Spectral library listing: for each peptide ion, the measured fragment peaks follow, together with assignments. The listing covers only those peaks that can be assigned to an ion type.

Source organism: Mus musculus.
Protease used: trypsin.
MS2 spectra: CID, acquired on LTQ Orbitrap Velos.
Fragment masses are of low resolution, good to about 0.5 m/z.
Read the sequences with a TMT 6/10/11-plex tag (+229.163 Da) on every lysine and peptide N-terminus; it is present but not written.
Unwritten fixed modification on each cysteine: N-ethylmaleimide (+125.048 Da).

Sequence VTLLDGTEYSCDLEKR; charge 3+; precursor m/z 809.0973
266.64 12 y2 2+
329.29 12 b1
387.86 23 y4 2+
430.22 6 b2
445.43 5 y5 2+
532.38 5 y2
543.50 12 b3
656.46 11 b4
684.47 41 y8 2+
748.71 6 y9 2+
756.44 17 y4-H2O
771.44 62 b5
772.46 37 b5 isotope
774.52 9 y4
803.37 16 parent-H2O 3+
827.82 48 y11 2+
828.45 100 b6
829.49 13 b6 isotope
885.63 16 y12 2+
929.62 6 b7
942.43 15 y13 2+
998.92 10 y14 2+
1049.33 59 y15 2+
1058.57 13 b8
1117.57 6 y6
1126.30 34 b15 2+
1187.56 5 y7-NH3
1651.70 7 b12
Certainty: 0.99

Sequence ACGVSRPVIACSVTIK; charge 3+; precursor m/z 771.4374
376.28 14 y1
464.77 13 b6 2+
489.38 10 y2
590.50 17 y3
672.40 24 y4-NH3
685.34 15 b4
689.60 15 y4
762.44 100 y11-H2O 2+ or y11-NH3 2+
812.52 14 b12 2+
861.87 16 b13 2+
892.59 11 y14 2+
912.48 16 b14 2+
1004.52 10 y6
1006.50 17 y15 2+
1384.76 15 y10
Certainty: 0.99

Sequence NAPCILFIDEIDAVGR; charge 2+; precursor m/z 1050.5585
316.17 7 a1
344.22 27 b1
387.32 16 a2
402.24 60 y4
403.14 23 y4 isotope
415.23 41 b2
416.28 13 b2 isotope
630.36 16 y6
740.43 7 b4
741.37 12 y7-H2O
759.37 100 y7
760.37 48 y7 isotope
825.45 13 a5
853.40 26 b5
854.47 12 b5 isotope
874.43 20 y8
966.52 53 b6
967.50 36 b6 isotope
987.46 20 y9
988.48 11 y9 isotope
1042.49 50 parent-NH3 2+
1113.50 25 b7
1134.48 29 y10
1226.72 26 b8
1227.62 24 b8 isotope
1247.61 30 y11
1248.60 25 y11 isotope
1341.64 54 b9
1470.69 14 b10
1685.71 43 y14
1698.80 30 b12
1756.77 11 y15
Certainty: 0.99

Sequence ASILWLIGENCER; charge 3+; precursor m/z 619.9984
457.51 100 b6 2+
473.40 57 y7 2+ or a3
514.10 77 b7 2+
529.88 16 y8 2+
532.18 11 y3
542.31 18 b8 2+
614.38 12 b4
646.22 10 y4
679.50 25 y10 2+
775.11 17 y5
776.20 9 y5 isotope
800.42 34 b5
801.46 21 b5 isotope
832.30 74 y6
833.27 45 y6 isotope
913.51 33 b6
914.53 22 b6 isotope
945.34 14 y7
Certainty: 0.99